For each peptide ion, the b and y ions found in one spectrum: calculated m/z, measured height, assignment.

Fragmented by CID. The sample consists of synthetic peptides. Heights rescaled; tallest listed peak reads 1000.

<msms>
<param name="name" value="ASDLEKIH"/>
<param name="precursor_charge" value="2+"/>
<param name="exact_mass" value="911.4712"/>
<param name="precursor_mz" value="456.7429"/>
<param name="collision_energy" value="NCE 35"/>
<peaks>
  <p mz="156.077" intensity="308" assignment="y1"/>
  <p mz="159.076" intensity="62" assignment="b2"/>
  <p mz="269.161" intensity="123" assignment="y2"/>
  <p mz="274.103" intensity="277" assignment="b3"/>
  <p mz="320.195" intensity="108" assignment="y5^2"/>
  <p mz="377.708" intensity="754" assignment="y6^2"/>
  <p mz="379.208" intensity="31" assignment="b7^2"/>
  <p mz="387.187" intensity="169" assignment="b4"/>
  <p mz="397.256" intensity="354" assignment="y3"/>
  <p mz="421.224" intensity="892" assignment="y7^2"/>
  <p mz="516.230" intensity="338" assignment="b5"/>
  <p mz="526.298" intensity="1000" assignment="y4"/>
  <p mz="639.382" intensity="415" assignment="y5"/>
  <p mz="644.325" intensity="138" assignment="b6"/>
  <p mz="754.409" intensity="461" assignment="y6"/>
  <p mz="757.409" intensity="508" assignment="b7"/>
  <p mz="841.441" intensity="62" assignment="y7"/>
</peaks>
</msms>

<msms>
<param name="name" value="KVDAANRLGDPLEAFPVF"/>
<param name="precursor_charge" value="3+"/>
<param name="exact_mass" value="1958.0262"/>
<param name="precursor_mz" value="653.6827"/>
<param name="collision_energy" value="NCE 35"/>
<peaks>
  <p mz="362.207" intensity="130" assignment="y3"/>
  <p mz="509.276" intensity="30" assignment="y4"/>
  <p mz="520.778" intensity="10" assignment="b10^2"/>
  <p mz="599.315" intensity="180" assignment="b6"/>
  <p mz="690.367" intensity="40" assignment="b13^2"/>
  <p mz="725.886" intensity="120" assignment="b14^2"/>
  <p mz="799.420" intensity="1000" assignment="b15^2"/>
  <p mz="847.947" intensity="40" assignment="b16^2"/>
  <p mz="897.481" intensity="970" assignment="b17^2"/>
</peaks>
</msms>

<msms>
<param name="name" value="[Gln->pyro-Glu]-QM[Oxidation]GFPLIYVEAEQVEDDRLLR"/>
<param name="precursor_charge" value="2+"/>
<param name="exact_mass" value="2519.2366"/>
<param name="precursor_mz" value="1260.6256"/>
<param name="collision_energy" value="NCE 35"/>
<peaks>
  <p mz="401.287" intensity="140" assignment="y3"/>
  <p mz="463.165" intensity="180" assignment="b4"/>
  <p mz="557.388" intensity="850" assignment="y4"/>
  <p mz="560.217" intensity="70" assignment="b5"/>
  <p mz="636.831" intensity="30" assignment="y10^2"/>
  <p mz="672.415" intensity="1000" assignment="y5"/>
  <p mz="673.301" intensity="770" assignment="b6"/>
  <p mz="736.871" intensity="140" assignment="y12^2"/>
  <p mz="786.385" intensity="450" assignment="b7"/>
  <p mz="787.442" intensity="450" assignment="y6"/>
  <p mz="867.936" intensity="190" assignment="y14^2"/>
  <p mz="916.485" intensity="190" assignment="y7"/>
  <p mz="924.479" intensity="190" assignment="y15^2"/>
  <p mz="949.449" intensity="190" assignment="b8"/>
  <p mz="1015.553" intensity="140" assignment="y8"/>
  <p mz="1029.547" intensity="440" assignment="y17^2"/>
  <p mz="1048.517" intensity="110" assignment="b9"/>
  <p mz="1060.486" intensity="20" assignment="b18^2"/>
  <p mz="1103.081" intensity="60" assignment="y18^2"/>
  <p mz="1117.028" intensity="110" assignment="b19^2"/>
  <p mz="1131.592" intensity="100" assignment="y19^2"/>
  <p mz="1143.612" intensity="220" assignment="y9"/>
  <p mz="1173.570" intensity="50" assignment="b20^2"/>
  <p mz="1177.560" intensity="100" assignment="b10"/>
  <p mz="1205.110" intensity="70" assignment="y20^2"/>
  <p mz="1272.654" intensity="30" assignment="y10"/>
  <p mz="1343.691" intensity="150" assignment="y11"/>
  <p mz="1377.640" intensity="40" assignment="b12"/>
  <p mz="1472.734" intensity="20" assignment="y12"/>
  <p mz="1505.698" intensity="20" assignment="b13"/>
  <p mz="1571.802" intensity="30" assignment="y13"/>
  <p mz="1604.766" intensity="80" assignment="b14"/>
  <p mz="1734.866" intensity="40" assignment="y14"/>
  <p mz="1847.950" intensity="20" assignment="y15"/>
</peaks>
</msms>

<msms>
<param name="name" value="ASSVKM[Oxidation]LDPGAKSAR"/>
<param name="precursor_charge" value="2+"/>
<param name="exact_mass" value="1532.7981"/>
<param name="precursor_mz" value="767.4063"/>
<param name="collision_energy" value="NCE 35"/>
<peaks>
  <p mz="595.322" intensity="30" assignment="y11^2"/>
  <p mz="620.307" intensity="10" assignment="b6"/>
  <p mz="644.856" intensity="20" assignment="y12^2"/>
  <p mz="686.394" intensity="1000" assignment="y7"/>
  <p mz="688.372" intensity="40" assignment="y13^2"/>
  <p mz="731.888" intensity="10" assignment="y14^2"/>
  <p mz="733.391" intensity="30" assignment="b7"/>
  <p mz="801.421" intensity="40" assignment="y8"/>
  <p mz="848.418" intensity="540" assignment="b8"/>
  <p mz="914.505" intensity="40" assignment="y9"/>
  <p mz="1061.541" intensity="60" assignment="y10"/>
  <p mz="1189.636" intensity="20" assignment="y11"/>
</peaks>
</msms>

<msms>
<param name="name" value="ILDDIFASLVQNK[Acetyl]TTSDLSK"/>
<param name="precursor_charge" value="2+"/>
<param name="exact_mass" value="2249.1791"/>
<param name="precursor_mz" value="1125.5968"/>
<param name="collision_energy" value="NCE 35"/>
<peaks>
  <p mz="347.229" intensity="40" assignment="y3"/>
  <p mz="457.229" intensity="100" assignment="b4"/>
  <p mz="462.256" intensity="120" assignment="y4"/>
  <p mz="549.288" intensity="170" assignment="y5"/>
  <p mz="570.313" intensity="60" assignment="b5"/>
  <p mz="582.299" intensity="20" assignment="y10^2"/>
  <p mz="631.833" intensity="20" assignment="y11^2"/>
  <p mz="650.336" intensity="260" assignment="y6"/>
  <p mz="688.375" intensity="10" assignment="y12^2"/>
  <p mz="717.382" intensity="120" assignment="b6"/>
  <p mz="731.891" intensity="50" assignment="y13^2"/>
  <p mz="750.409" intensity="20" assignment="b13^2"/>
  <p mz="751.383" intensity="420" assignment="y7"/>
  <p mz="767.410" intensity="50" assignment="y14^2"/>
  <p mz="788.419" intensity="100" assignment="b7"/>
  <p mz="840.944" intensity="110" assignment="y15^2"/>
  <p mz="851.457" intensity="40" assignment="b15^2"/>
  <p mz="875.451" intensity="210" assignment="b8"/>
  <p mz="894.973" intensity="70" assignment="b16^2"/>
  <p mz="897.486" intensity="70" assignment="y16^2"/>
  <p mz="921.489" intensity="470" assignment="y8"/>
  <p mz="952.486" intensity="40" assignment="b17^2"/>
  <p mz="954.999" intensity="80" assignment="y17^2"/>
  <p mz="988.535" intensity="380" assignment="b9"/>
  <p mz="1009.028" intensity="20" assignment="b18^2"/>
  <p mz="1012.513" intensity="190" assignment="y18^2"/>
  <p mz="1035.532" intensity="850" assignment="y9"/>
  <p mz="1052.544" intensity="220" assignment="b19^2"/>
  <p mz="1069.055" intensity="470" assignment="y19^2"/>
  <p mz="1087.603" intensity="630" assignment="b10"/>
  <p mz="1163.590" intensity="890" assignment="y10"/>
  <p mz="1215.662" intensity="230" assignment="b11"/>
  <p mz="1262.659" intensity="1000" assignment="y11"/>
  <p mz="1329.705" intensity="270" assignment="b12"/>
  <p mz="1375.743" intensity="380" assignment="y12"/>
  <p mz="1462.775" intensity="790" assignment="y13"/>
  <p mz="1499.810" intensity="340" assignment="b13"/>
  <p mz="1533.812" intensity="430" assignment="y14"/>
  <p mz="1600.858" intensity="170" assignment="b14"/>
  <p mz="1680.880" intensity="280" assignment="y15"/>
  <p mz="1701.906" intensity="100" assignment="b15"/>
  <p mz="1788.938" intensity="80" assignment="b16"/>
  <p mz="1793.964" intensity="60" assignment="y16"/>
  <p mz="1903.965" intensity="90" assignment="b17"/>
</peaks>
</msms>

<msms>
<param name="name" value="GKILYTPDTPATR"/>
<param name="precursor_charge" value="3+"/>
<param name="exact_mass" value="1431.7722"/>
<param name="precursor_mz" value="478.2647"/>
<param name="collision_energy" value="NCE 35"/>
<peaks>
  <p mz="174.106" intensity="38" assignment="y3^2"/>
  <p mz="175.119" intensity="62" assignment="y1"/>
  <p mz="186.124" intensity="88" assignment="b2"/>
  <p mz="222.632" intensity="400" assignment="y4^2"/>
  <p mz="273.156" intensity="150" assignment="y5^2"/>
  <p mz="276.167" intensity="62" assignment="y2"/>
  <p mz="288.181" intensity="38" assignment="b5^2"/>
  <p mz="299.208" intensity="62" assignment="b3"/>
  <p mz="330.669" intensity="12" assignment="y6^2"/>
  <p mz="338.705" intensity="275" assignment="b6^2"/>
  <p mz="347.204" intensity="137" assignment="y3"/>
  <p mz="379.196" intensity="875" assignment="y7^2"/>
  <p mz="387.231" intensity="62" assignment="b7^2"/>
  <p mz="412.292" intensity="312" assignment="b4"/>
  <p mz="429.719" intensity="1000" assignment="y8^2"/>
  <p mz="444.257" intensity="562" assignment="y4"/>
  <p mz="495.269" intensity="450" assignment="b9^2"/>
  <p mz="511.251" intensity="312" assignment="y9^2"/>
  <p mz="543.795" intensity="38" assignment="b10^2"/>
  <p mz="545.304" intensity="125" assignment="y5"/>
  <p mz="567.793" intensity="38" assignment="y10^2"/>
  <p mz="575.355" intensity="612" assignment="b5"/>
  <p mz="579.314" intensity="112" assignment="b11^2"/>
  <p mz="624.335" intensity="125" assignment="y11^2"/>
  <p mz="629.838" intensity="50" assignment="b12^2"/>
  <p mz="660.331" intensity="112" assignment="y6"/>
  <p mz="676.403" intensity="712" assignment="b6"/>
  <p mz="757.384" intensity="137" assignment="y7"/>
  <p mz="858.432" intensity="12" assignment="y8"/>
  <p mz="888.483" intensity="50" assignment="b8"/>
  <p mz="989.530" intensity="137" assignment="b9"/>
</peaks>
</msms>

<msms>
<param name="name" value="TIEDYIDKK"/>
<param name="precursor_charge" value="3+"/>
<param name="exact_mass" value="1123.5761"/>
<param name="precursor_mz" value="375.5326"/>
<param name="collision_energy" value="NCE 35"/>
<peaks>
  <p mz="138.108" intensity="40" assignment="y2^2"/>
  <p mz="147.113" intensity="20" assignment="y1"/>
  <p mz="215.139" intensity="180" assignment="b2"/>
  <p mz="275.208" intensity="110" assignment="y2"/>
  <p mz="333.695" intensity="190" assignment="y5^2"/>
  <p mz="390.235" intensity="60" assignment="y3"/>
  <p mz="391.208" intensity="50" assignment="y6^2"/>
  <p mz="455.729" intensity="1000" assignment="y7^2"/>
  <p mz="459.209" intensity="50" assignment="b4"/>
  <p mz="489.743" intensity="60" assignment="b8^2"/>
  <p mz="503.319" intensity="30" assignment="y4"/>
  <p mz="512.271" intensity="150" assignment="y8^2"/>
  <p mz="622.272" intensity="20" assignment="b5"/>
  <p mz="666.382" intensity="10" assignment="y5"/>
  <p mz="850.383" intensity="20" assignment="b7"/>
</peaks>
</msms>

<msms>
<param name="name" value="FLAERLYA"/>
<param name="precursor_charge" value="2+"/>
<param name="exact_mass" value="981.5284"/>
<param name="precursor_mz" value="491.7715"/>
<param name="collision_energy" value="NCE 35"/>
<peaks>
  <p mz="253.118" intensity="80" assignment="y2"/>
  <p mz="261.160" intensity="310" assignment="b2"/>
  <p mz="261.655" intensity="40" assignment="y4^2"/>
  <p mz="332.197" intensity="50" assignment="b3"/>
  <p mz="366.202" intensity="20" assignment="y3"/>
  <p mz="418.237" intensity="20" assignment="y7^2"/>
  <p mz="447.248" intensity="440" assignment="b7^2"/>
  <p mz="461.239" intensity="30" assignment="b4"/>
  <p mz="522.303" intensity="40" assignment="y4"/>
  <p mz="617.341" intensity="30" assignment="b5"/>
  <p mz="651.346" intensity="110" assignment="y5"/>
  <p mz="722.383" intensity="1000" assignment="y6"/>
  <p mz="730.425" intensity="160" assignment="b6"/>
  <p mz="835.467" intensity="30" assignment="y7"/>
  <p mz="893.488" intensity="30" assignment="b7"/>
</peaks>
</msms>

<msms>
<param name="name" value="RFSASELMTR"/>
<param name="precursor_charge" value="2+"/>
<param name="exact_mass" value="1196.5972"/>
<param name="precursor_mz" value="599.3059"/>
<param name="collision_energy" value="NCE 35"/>
<peaks>
  <p mz="175.119" intensity="121" assignment="y1"/>
  <p mz="276.167" intensity="61" assignment="y2"/>
  <p mz="391.209" intensity="61" assignment="b3"/>
  <p mz="407.207" intensity="61" assignment="y3"/>
  <p mz="462.246" intensity="61" assignment="b4"/>
  <p mz="512.250" intensity="30" assignment="b9^2"/>
  <p mz="520.291" intensity="1000" assignment="y4"/>
  <p mz="521.255" intensity="212" assignment="y9^2"/>
  <p mz="549.278" intensity="91" assignment="b5"/>
  <p mz="649.334" intensity="30" assignment="y5"/>
  <p mz="678.321" intensity="1000" assignment="b6"/>
  <p mz="736.366" intensity="91" assignment="y6"/>
  <p mz="791.405" intensity="485" assignment="b7"/>
  <p mz="807.403" intensity="151" assignment="y7"/>
  <p mz="894.435" intensity="606" assignment="y8"/>
  <p mz="922.445" intensity="545" assignment="b8"/>
  <p mz="1023.493" intensity="364" assignment="b9"/>
  <p mz="1041.503" intensity="758" assignment="y9"/>
</peaks>
</msms>

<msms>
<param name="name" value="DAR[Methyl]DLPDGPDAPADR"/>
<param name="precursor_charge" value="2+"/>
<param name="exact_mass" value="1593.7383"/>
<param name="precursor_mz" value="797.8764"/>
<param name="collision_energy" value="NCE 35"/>
<peaks>
  <p mz="357.188" intensity="50" assignment="b3"/>
  <p mz="399.691" intensity="30" assignment="y8^2"/>
  <p mz="458.236" intensity="60" assignment="y4"/>
  <p mz="472.215" intensity="170" assignment="b4"/>
  <p mz="505.731" intensity="20" assignment="y10^2"/>
  <p mz="529.273" intensity="1000" assignment="y5"/>
  <p mz="569.262" intensity="10" assignment="b11^2"/>
  <p mz="585.299" intensity="60" assignment="b5"/>
  <p mz="619.786" intensity="30" assignment="y12^2"/>
  <p mz="644.300" intensity="40" assignment="y6"/>
  <p mz="682.352" intensity="310" assignment="b6"/>
  <p mz="704.844" intensity="20" assignment="y13^2"/>
  <p mz="740.363" intensity="410" assignment="y14^2"/>
  <p mz="741.353" intensity="430" assignment="y7"/>
  <p mz="854.400" intensity="10" assignment="b8"/>
  <p mz="913.401" intensity="20" assignment="y9"/>
  <p mz="951.453" intensity="50" assignment="b9"/>
  <p mz="1010.454" intensity="70" assignment="y10"/>
  <p mz="1066.480" intensity="550" assignment="b10"/>
  <p mz="1123.538" intensity="110" assignment="y11"/>
  <p mz="1137.517" intensity="40" assignment="b11"/>
  <p mz="1238.565" intensity="10" assignment="y12"/>
  <p mz="1305.607" intensity="10" assignment="b13"/>
  <p mz="1420.634" intensity="100" assignment="b14"/>
</peaks>
</msms>

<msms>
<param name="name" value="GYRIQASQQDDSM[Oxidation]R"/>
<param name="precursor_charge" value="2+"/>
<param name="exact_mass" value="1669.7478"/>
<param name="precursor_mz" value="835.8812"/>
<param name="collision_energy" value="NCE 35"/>
<peaks>
  <p mz="409.186" intensity="250" assignment="y3"/>
  <p mz="524.213" intensity="250" assignment="y4"/>
  <p mz="1147.549" intensity="875" assignment="b10"/>
  <p mz="1262.576" intensity="1000" assignment="b11"/>
</peaks>
</msms>

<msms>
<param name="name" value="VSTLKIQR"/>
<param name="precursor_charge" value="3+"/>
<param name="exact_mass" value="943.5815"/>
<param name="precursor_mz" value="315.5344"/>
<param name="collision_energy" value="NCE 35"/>
<peaks>
  <p mz="187.108" intensity="135" assignment="b2"/>
  <p mz="272.682" intensity="14" assignment="y4^2"/>
  <p mz="288.155" intensity="14" assignment="b3"/>
  <p mz="329.224" intensity="41" assignment="y5^2"/>
  <p mz="379.748" intensity="1000" assignment="y6^2"/>
  <p mz="416.262" intensity="41" assignment="y3"/>
  <p mz="423.264" intensity="919" assignment="y7^2"/>
</peaks>
</msms>